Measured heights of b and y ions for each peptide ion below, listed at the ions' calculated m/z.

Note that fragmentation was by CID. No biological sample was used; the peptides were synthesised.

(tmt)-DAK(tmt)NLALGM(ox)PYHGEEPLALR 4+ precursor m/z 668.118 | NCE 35
- 345.197 [7] b1
- 414.235 [7] y7 2+
- 444.271 [20] b4 2+
- 500.813 [33] b5 2+
- 511.275 [53] y9 2+
- 536.332 [60] b6 2+
- 569.377 [47] y5
- 592.874 [47] b7 2+
- 594.978 [7] y16 3+
- 595.996 [33] b12 3+
- 615.003 [20] b13 3+
- 621.385 [100] b8 2+
- 632.993 [13] y17 3+
- 641.333 [33] y11 2+
- 658.017 [20] b14 3+
- 694.902 [100] b9 2+
- 698.420 [20] y6
- 701.031 [47] b15 3+
- 733.382 [13] b16 3+
- 743.429 [7] b10 2+
- 771.077 [13] b17 3+
- 773.492 [7] b3
- 775.758 [20] y19 3+
- 794.756 [27] b18 3+
- 824.960 [33] b11 2+
- 827.462 [20] y7
- 832.450 [13] b19 3+
- 835.422 [7] y15 2+
- 884.484 [87] y8
- 1021.543 [33] y9

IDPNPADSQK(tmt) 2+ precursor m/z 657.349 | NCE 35
- 376.276 [5] y1
- 437.745 [10] y6 2+
- 440.214 [5] b4
- 504.334 [2] y2
- 543.293 [100] y8 2+
- 591.366 [9] y3
- 600.807 [6] y9 2+
- 608.304 [2] b6
- 706.393 [3] y4
- 723.331 [5] b7
- 777.430 [1] y5
- 810.363 [1] b8
- 874.483 [20] y6
- 938.421 [3] b9
- 988.526 [1] y7

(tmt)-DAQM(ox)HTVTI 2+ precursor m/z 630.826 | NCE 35
- 233.150 [3] y2
- 345.197 [4] b1
- 414.697 [15] b5 2+
- 416.234 [3] b2
- 433.266 [9] y4
- 465.221 [66] b6 2+
- 514.755 [100] b7 2+
- 544.293 [6] b3
- 565.279 [75] b8 2+
- 570.325 [4] y5
- 691.328 [9] b4
- 828.387 [9] b5
- 916.456 [3] y8
- 929.435 [3] b6
- 1028.503 [1] b7

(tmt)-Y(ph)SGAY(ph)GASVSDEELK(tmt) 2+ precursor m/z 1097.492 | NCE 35
- 376.276 [10] y1
- 473.200 [7] b1
- 489.360 [8] y2
- 560.232 [4] b2
- 617.253 [3] b3
- 618.402 [7] y3
- 688.290 [4] b4
- 747.445 [29] y4
- 862.472 [6] y5
- 931.320 [13] b5
- 949.504 [22] y6
- 988.342 [4] b6
- 1048.572 [100] y7
- 1059.379 [16] b7
- 1135.604 [10] y8
- 1146.411 [1] b8
- 1206.641 [3] y9
- 1245.479 [4] b9
- 1263.663 [9] y10
- 1447.538 [18] b11
- 1506.693 [4] y11
- 1576.581 [3] b12
- 1577.730 [4] y12
- 1634.751 [4] y13
- 1705.623 [5] b13
- 1721.783 [6] y14
- 1818.707 [8] b14

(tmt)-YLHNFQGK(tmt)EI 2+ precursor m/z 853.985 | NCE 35
- 393.234 [31] b1
- 506.318 [28] b2
- 601.330 [12] y8 2+
- 618.402 [5] y3
- 643.377 [22] b3
- 657.872 [10] y9 2+
- 675.424 [29] y4
- 723.917 [45] b8 2+
- 757.419 [24] b4
- 788.438 [100] b9 2+
- 803.482 [22] y5
- 904.488 [14] b5
- 950.551 [29] y6
- 1032.546 [16] b6
- 1064.594 [45] y7
- 1089.568 [5] b7
- 1201.653 [43] y8
- 1314.737 [28] y9

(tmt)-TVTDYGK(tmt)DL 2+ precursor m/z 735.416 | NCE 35
- 331.218 [6] b1
- 412.739 [3] y5 2+
- 430.286 [5] b2
- 531.334 [6] b3
- 570.311 [8] y8 2+
- 604.387 [13] y3
- 612.355 [16] b7 2+
- 646.361 [59] b4
- 661.408 [12] y4
- 669.869 [100] b8 2+
- 809.424 [6] b5
- 824.472 [58] y5
- 866.446 [2] b6
- 939.498 [7] y6
- 1040.546 [14] y7
- 1139.615 [11] y8
- 1223.704 [2] b7

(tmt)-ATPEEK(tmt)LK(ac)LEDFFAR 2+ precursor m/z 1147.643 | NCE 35
- 393.224 [3] y3
- 402.255 [14] b2
- 499.308 [2] b3
- 540.293 [100] y4
- 590.822 [1] y9 2+
- 614.371 [2] b7 2+
- 628.350 [13] b4
- 655.320 [28] y5
- 699.424 [14] b8 2+
- 755.966 [6] b9 2+
- 757.393 [17] b5
- 769.451 [23] y10 2+
- 784.362 [13] y6
- 820.487 [18] b10 2+
- 833.972 [24] y11 2+
- 878.001 [40] b11 2+
- 897.446 [19] y7
- 898.493 [14] y12 2+
- 947.020 [75] y13 2+
- 951.535 [20] b12 2+
- 997.543 [40] y14 2+
- 1025.069 [18] b13 2+
- 1060.588 [31] b14 2+
- 1067.552 [20] y8
- 1114.651 [21] b6
- 1180.636 [12] y9
- 1227.735 [12] b7
- 1397.840 [20] b8
- 1510.925 [16] b9
- 1537.894 [13] y10
- 1639.967 [19] b10
- 1666.937 [9] y11
- 1754.994 [61] b11
- 1795.979 [2] y12
- 1893.032 [29] y13
- 1902.062 [3] b12
- 1994.080 [4] y14

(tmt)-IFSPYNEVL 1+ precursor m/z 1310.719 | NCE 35
- 490.323 [12] b2
- 577.355 [27] b3
- 734.372 [7] y6
- 821.404 [3] y7
- 837.471 [15] b5
- 951.514 [21] b6
- 968.472 [3] y8
- 1080.556 [93] b7
- 1179.625 [100] b8

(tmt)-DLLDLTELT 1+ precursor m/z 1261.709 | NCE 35
- 458.281 [6] b2
- 571.365 [9] b3
- 686.392 [61] b4
- 799.476 [22] b5
- 900.524 [18] b6
- 917.519 [2] y8
- 1029.567 [80] b7
- 1142.651 [100] b8

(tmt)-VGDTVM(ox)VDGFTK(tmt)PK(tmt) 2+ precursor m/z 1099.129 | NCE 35
- 329.239 [2] b1
- 376.276 [7] y1
- 386.260 [2] b2
- 473.328 [30] y2
- 501.287 [29] b3
- 602.335 [4] b4
- 625.879 [1] y7 2+
- 675.413 [1] y8 2+
- 701.403 [11] b5
- 748.931 [3] y9 2+
- 798.465 [1] y10 2+
- 830.586 [12] y3
- 848.439 [13] b6
- 862.968 [8] b12 2+
- 906.503 [2] y12 2+
- 911.495 [3] b13 2+
- 931.634 [10] y4
- 935.013 [5] y13 2+
- 947.507 [5] b7
- 1062.534 [62] b8
- 1078.703 [4] y5
- 1119.555 [2] b9
- 1135.724 [100] y6
- 1250.751 [14] y7
- 1266.624 [4] b10
- 1349.819 [7] y8
- 1367.671 [3] b11
- 1496.855 [5] y9
- 1595.923 [1] y10
- 1696.971 [20] y11
- 1724.929 [17] b12
- 1821.982 [2] b13
- 1869.019 [3] y13

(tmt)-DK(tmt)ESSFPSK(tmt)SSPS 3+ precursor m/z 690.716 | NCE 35
- 203.103 [8] y2
- 345.197 [33] b1
- 351.731 [5] b2 2+
- 377.167 [3] y4
- 416.252 [38] b3 2+
- 459.768 [46] b4 2+
- 503.284 [44] b5 2+
- 533.293 [10] y8 2+
- 576.819 [64] b6 2+
- 620.325 [10] y10 2+
- 625.345 [18] b7 2+
- 668.861 [92] b8 2+
- 702.455 [3] b2
- 734.425 [8] y5
- 821.457 [15] y6
- 831.498 [13] b3
- 847.490 [21] b9 2+
- 863.475 [54] y12 2+
- 891.006 [21] b10 2+
- 918.530 [100] b4
- 934.522 [41] b11 2+
- 1005.562 [10] b5
- 1065.578 [10] y8
- 1152.630 [26] b6
- 1239.642 [8] y10

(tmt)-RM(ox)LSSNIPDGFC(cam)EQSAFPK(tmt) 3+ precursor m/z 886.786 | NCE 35
- 376.276 [18] y1
- 467.753 [9] b6 2+
- 473.328 [100] y2
- 524.295 [9] b7 2+
- 598.303 [91] y8 2+
- 620.397 [36] y3
- 630.334 [95] b9 2+
- 691.434 [23] y4
- 700.348 [5] y10 2+
- 732.379 [9] b11 2+
- 778.466 [32] y5
- 806.387 [55] y12 2+
- 812.395 [5] b12 2+
- 862.929 [9] y13 2+
- 876.916 [5] b13 2+
- 906.525 [9] y6
- 934.498 [9] b6
- 940.945 [27] b14 2+
- 984.461 [32] b15 2+
- 1019.980 [32] b16 2+
- 1035.567 [9] y7
- 1047.582 [41] b7
- 1093.514 [50] b17 2+
- 1195.598 [14] y8
- 1259.661 [9] b9
- 1399.688 [45] y10
- 1611.767 [5] y12

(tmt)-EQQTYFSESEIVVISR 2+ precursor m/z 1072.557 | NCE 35
- 359.213 [31] b1
- 375.235 [10] y3
- 474.303 [31] y4
- 487.271 [38] b2
- 516.290 [3] y9 2+
- 559.806 [3] y10 2+
- 573.372 [24] y5
- 615.330 [52] b3
- 633.340 [7] y11 2+
- 686.456 [48] y6
- 716.378 [55] b4
- 765.396 [3] y13 2+
- 815.499 [17] y7
- 829.425 [7] y14 2+
- 879.441 [100] b5
- 893.455 [3] y15 2+
- 902.531 [79] y8
- 1026.509 [97] b6
- 1031.573 [69] y9
- 1113.541 [21] b7
- 1118.605 [76] y10
- 1242.584 [48] b8
- 1265.674 [90] y11
- 1329.616 [14] b9
- 1428.737 [76] y12
- 1458.659 [48] b10
- 1529.785 [55] y13
- 1571.743 [41] b11
- 1657.843 [24] y14
- 1670.811 [28] b12
- 1769.880 [38] b13
- 1785.902 [28] y15
- 1882.964 [7] b14
- 1969.996 [14] b15

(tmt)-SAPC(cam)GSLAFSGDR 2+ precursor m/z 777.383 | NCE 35
- 317.202 [23] b1
- 347.167 [2] y3
- 388.239 [32] b2
- 426.714 [1] y8 2+
- 434.199 [4] y4
- 581.268 [7] y5
- 583.767 [4] y11 2+
- 619.285 [2] y12 2+
- 645.323 [5] b4
- 652.305 [10] y6
- 702.344 [5] b5
- 765.389 [10] y7
- 789.376 [9] b6
- 852.421 [5] y8
- 902.460 [16] b7
- 909.442 [11] y9
- 973.497 [26] b8
- 1069.473 [7] y10
- 1120.566 [18] b9
- 1166.526 [100] y11
- 1207.598 [6] b10
- 1237.563 [22] y12
- 1264.619 [2] b11
- 1379.646 [46] b12